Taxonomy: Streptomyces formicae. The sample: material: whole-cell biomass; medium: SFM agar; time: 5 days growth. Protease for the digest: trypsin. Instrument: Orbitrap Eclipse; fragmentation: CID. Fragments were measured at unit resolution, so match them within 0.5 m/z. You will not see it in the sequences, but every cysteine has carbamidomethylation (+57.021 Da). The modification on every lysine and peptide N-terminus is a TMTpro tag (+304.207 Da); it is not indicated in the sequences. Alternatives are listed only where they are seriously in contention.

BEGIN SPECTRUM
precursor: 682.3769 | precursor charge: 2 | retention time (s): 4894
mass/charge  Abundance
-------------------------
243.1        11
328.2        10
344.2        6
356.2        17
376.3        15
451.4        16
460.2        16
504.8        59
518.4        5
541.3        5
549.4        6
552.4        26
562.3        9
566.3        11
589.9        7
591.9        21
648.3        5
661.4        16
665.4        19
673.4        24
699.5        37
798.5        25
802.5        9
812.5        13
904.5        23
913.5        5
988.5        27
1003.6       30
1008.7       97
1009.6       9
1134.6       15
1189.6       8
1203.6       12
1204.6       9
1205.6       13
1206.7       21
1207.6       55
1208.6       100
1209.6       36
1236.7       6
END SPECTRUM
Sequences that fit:
1. AWVNEVWR | 0.99
Calculated monoisotopic mass: 1362.7369 Da; Mass error: +1.7 ppm; Matched intensity: 21%; Bond coverage: 6 of 7; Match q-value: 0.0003; Protein: Pigment protein (KY5_8117, A0A291QNQ0); Protein's organism: Streptomyces formicae; Residues whose order the peaks leave open: N4-E5
Peaks accounted for:
- 344.2: y2-NH3
- 376.3: b1
- 460.2: y3
- 562.3: b2
- 661.4: b3
- 673.4: prec-H2O 2+
- 802.5: y6
- 904.5: b5
- 988.5: y7
- 1003.6: b6
- 1189.6: b7